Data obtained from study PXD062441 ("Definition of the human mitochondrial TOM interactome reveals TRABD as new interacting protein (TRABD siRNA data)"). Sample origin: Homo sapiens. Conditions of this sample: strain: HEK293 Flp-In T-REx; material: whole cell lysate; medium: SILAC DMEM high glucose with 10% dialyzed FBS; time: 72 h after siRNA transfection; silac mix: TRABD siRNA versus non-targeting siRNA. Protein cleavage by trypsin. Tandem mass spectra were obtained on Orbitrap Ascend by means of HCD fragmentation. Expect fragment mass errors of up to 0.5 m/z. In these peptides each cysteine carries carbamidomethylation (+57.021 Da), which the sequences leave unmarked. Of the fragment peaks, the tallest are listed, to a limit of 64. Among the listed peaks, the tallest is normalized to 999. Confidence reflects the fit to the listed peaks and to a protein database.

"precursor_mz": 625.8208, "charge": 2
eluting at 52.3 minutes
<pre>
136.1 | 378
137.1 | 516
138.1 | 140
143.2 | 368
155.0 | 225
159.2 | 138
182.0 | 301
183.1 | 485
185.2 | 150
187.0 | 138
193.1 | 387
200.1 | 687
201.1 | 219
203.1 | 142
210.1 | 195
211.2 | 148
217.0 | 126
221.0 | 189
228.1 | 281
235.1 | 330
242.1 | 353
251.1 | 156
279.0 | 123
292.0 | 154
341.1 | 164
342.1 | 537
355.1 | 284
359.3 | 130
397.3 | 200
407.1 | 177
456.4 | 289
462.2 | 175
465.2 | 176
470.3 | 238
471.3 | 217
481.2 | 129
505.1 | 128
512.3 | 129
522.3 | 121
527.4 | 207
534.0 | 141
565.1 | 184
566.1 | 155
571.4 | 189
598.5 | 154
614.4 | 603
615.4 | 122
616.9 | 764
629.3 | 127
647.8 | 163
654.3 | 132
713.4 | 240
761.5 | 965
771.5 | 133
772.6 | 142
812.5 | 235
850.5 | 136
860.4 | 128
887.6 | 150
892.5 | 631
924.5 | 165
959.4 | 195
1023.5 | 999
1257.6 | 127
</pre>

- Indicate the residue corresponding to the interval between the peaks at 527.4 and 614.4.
  The gap comes to 87.0. The residue that fits is serine (S), residue mass 87.0.

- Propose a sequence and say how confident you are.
  QVMMFSATLSK(+8)
Estimated probability: 99%

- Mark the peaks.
  137.1 y(1)-18, 155.0 y(1), 200.1 a(2), 210.1 b(2)-18, 228.1 b(2), 242.1 y(2), 341.1 b(3)-18, 342.1 b(3)-17, 355.1 y(3), 359.3 b(3), 456.4 y(4), 462.2 a(4), 512.3 y(9)(2+), 527.4 y(5), 614.4 y(6), 615.4 y(6) 13C, 616.9 prec-18(2+), 761.5 y(7), 892.5 y(8), 1023.5 y(9)

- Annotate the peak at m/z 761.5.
  The peak at m/z 761.5 comes from y(7), that is, the last 7 residues (FSATLSK), charge 1+.